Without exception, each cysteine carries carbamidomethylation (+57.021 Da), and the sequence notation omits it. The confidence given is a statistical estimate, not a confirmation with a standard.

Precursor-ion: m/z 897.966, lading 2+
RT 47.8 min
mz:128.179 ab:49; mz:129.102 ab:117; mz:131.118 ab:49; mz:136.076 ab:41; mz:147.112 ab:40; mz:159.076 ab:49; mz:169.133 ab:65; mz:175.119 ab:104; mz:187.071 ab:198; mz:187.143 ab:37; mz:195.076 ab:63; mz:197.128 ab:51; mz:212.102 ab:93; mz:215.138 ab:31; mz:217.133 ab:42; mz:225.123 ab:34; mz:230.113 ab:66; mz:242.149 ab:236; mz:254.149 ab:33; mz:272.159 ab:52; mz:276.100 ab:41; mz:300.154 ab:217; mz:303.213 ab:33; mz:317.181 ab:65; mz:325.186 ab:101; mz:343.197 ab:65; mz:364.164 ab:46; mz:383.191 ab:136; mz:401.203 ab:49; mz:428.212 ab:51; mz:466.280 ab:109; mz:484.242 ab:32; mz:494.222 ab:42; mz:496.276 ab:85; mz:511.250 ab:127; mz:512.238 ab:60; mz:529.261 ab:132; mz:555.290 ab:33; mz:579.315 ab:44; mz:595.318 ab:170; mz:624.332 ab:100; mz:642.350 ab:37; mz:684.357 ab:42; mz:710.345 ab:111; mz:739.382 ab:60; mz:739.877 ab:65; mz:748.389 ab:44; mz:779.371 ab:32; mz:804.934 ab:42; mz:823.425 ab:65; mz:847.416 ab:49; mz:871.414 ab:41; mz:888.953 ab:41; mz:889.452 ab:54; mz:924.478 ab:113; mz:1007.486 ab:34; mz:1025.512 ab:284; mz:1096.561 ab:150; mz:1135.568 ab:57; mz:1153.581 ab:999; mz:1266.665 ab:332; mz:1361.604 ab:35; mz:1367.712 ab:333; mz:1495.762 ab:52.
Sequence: GELQTIGATTIDEYRK [near certain, 99%]
Mods: none
Elemental formula: C77H127N21O28
Intensity explained: 76%
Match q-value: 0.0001
Fragment annotation: y10+ (1153.581); y12+ (1367.712); y11+ (1266.665); int. LQ (242.149); b3+ (300.154); b2+ (187.071); y4+ (595.318); y9+ (1096.561); b5+ (529.261); b5-H2O+ (511.250); y1-H2O+ (129.102); y7+ (924.478); y5+ (710.345); y3+ (466.280); int. LQT-H2O (325.186); b6-H2O+ (624.332); int. QT-H2O (212.102); int. QT (230.113); y6+ (823.425); int. LQT (343.197); y13-NH3++ (739.877); b5-NH3+ (512.238); y13-H2O++ (739.382); y10-H2O+ (1135.568); p-NH3++ (889.452); y13+ (1495.762); a3+ (272.159); int. TI-H2O (197.128); b4+ (428.212); a2+ (159.076); y13++ (748.389); y14++ (804.934); y12++ (684.357); imm. Y (136.076); p-H2O++ (888.953); y1+ (147.112); int. TI-CO (187.143); b6+ (642.350); y2+ (303.213); int. TI (215.138)

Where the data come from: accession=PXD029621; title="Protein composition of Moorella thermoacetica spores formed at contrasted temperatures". The sample material stems from Moorella thermoacetica ATCC 39073. Spores lysed by bead beating, proteins given a short SDS-PAGE migration and in-gel trypsin digestion; nanoLC C18 75-min gradient on a Q Exactive Plus, data-dependent HCD, label-free spectral counting. Proteins were cut into peptides with trypsin. Fragmentation by HCD; spectra measured on Exactive Plus.